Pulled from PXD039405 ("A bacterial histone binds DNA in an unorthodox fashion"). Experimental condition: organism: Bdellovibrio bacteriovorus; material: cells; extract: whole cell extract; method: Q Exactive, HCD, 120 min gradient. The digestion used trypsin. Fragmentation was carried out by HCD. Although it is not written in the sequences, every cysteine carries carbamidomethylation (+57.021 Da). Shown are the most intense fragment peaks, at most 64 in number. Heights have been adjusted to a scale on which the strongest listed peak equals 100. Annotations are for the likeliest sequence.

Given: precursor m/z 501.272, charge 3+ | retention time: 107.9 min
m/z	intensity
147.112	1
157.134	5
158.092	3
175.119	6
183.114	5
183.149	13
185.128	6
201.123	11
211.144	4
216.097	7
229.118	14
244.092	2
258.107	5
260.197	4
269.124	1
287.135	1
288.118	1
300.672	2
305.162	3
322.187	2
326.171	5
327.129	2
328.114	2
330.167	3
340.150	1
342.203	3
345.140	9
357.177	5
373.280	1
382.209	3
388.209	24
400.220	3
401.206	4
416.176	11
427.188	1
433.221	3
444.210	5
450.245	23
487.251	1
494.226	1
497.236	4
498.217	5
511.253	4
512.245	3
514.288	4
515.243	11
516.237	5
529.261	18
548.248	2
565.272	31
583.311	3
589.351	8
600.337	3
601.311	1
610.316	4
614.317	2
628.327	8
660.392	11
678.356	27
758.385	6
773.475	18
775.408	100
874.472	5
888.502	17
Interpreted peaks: 775.408 y6, 565.272 y4, 678.356 y5, 388.209 y6++, 450.245 y3, 529.261 b5, 183.149 int. PL-CO, 416.176 int. ASQE, 345.140 int. SQE, 628.327 b6, 216.097 int. SQ, 175.119 y1, 185.128 b2, 758.385 y6-NH3, 357.177 int. QEV, 444.210 int. SQEV, 258.107 int. QE, 157.134 a2, 874.472 y7, 326.171 int. PLD, 610.316 b6-H2O, 211.144 int. PL, 511.253 b5-H2O, 305.162 y2-NH3, 158.092 y1-NH3, 382.209 b4-H2O, 600.337 a6, 433.221 y3-NH3, 400.220 b4, 327.129 int. SQE-H2O, 322.187 y2, 244.092 int. DQ, 548.248 y4-NH3, 269.124 int. ASQ-H2O, 287.135 int. ASQ
Proposed peptide: IASQEVVPLDQFR
How sure: confident, 99%
PTMs: none; Molecular formula: C67H108N18O21; Calculated mass: 1500.7936 Da; Intensity explained: 71%; Bond coverage: 10 of 12; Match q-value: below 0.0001; Protein: Response regulator (B9G79_16500, A0A1Z3NC67); Protein's organism: Bdellovibrio bacteriovorus; Residues the ladder does not order: I1-A2, S3-Q4
Likely also present: IDLASEIIK/2 at m/z 501.30, with 147.112 y1, 229.118 b2, 260.197 y2, 342.203 b3, 373.280 y3, 589.351 y5, 660.392 y6, 773.475 y7, 888.502 y8